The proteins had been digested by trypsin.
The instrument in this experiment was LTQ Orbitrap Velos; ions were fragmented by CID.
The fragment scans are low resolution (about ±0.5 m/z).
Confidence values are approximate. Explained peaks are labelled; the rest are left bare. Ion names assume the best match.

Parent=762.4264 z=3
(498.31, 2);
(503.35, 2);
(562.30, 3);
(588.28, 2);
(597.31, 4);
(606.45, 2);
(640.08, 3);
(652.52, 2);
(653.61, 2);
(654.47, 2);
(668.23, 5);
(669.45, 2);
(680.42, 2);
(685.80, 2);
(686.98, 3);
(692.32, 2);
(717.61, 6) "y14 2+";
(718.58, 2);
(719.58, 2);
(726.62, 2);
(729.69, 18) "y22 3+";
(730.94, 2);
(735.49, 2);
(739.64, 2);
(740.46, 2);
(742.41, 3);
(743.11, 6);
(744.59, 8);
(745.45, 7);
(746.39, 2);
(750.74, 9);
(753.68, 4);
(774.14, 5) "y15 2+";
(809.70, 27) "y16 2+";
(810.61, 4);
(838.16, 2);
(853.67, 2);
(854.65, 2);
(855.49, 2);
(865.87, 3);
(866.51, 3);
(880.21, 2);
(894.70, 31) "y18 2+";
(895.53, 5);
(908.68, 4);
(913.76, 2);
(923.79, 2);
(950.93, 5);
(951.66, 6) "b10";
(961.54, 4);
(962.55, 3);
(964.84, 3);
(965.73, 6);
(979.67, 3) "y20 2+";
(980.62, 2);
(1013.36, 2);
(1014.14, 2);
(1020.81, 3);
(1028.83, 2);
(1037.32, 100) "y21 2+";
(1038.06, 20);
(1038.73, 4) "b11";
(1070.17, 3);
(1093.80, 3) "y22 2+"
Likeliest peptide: VLN(deam)GLGIAIVSTSAGVITDKEAR, 98%
Theoretical neutral mass: 2284.2638 Da; Precursor error: -2.8 ppm